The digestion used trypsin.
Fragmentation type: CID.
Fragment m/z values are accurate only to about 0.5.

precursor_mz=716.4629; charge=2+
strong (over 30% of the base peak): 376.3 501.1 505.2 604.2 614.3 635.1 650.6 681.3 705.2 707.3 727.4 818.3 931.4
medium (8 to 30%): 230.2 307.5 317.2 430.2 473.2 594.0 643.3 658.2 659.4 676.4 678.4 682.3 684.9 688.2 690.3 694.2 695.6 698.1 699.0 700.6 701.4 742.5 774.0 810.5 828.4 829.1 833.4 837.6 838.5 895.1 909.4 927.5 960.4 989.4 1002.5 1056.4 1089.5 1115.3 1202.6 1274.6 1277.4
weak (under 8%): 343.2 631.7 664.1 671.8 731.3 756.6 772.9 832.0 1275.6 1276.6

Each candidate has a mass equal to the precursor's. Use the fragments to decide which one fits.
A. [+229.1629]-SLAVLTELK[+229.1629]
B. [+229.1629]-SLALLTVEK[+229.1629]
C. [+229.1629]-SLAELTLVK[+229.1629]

B fits best.

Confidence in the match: 0.99
Peak labels:
- b1+, 317.2
- y1+, 376.3
- b2+, 430.2
- a3+, 473.2
- b3+, 501.1
- y2+, 505.2
- y3+, 604.2
- b4+, 614.3
- y4-NH3+, 688.2
- y4+, 705.2
- prec-H2O++, 707.3
- b5+, 727.4
- b6-H2O+, 810.5
- y5+, 818.3
- b6+, 828.4
- b7-H2O+, 909.4
- b7+, 927.5
- y6+, 931.4
- y7+, 1002.5
- b8+, 1056.4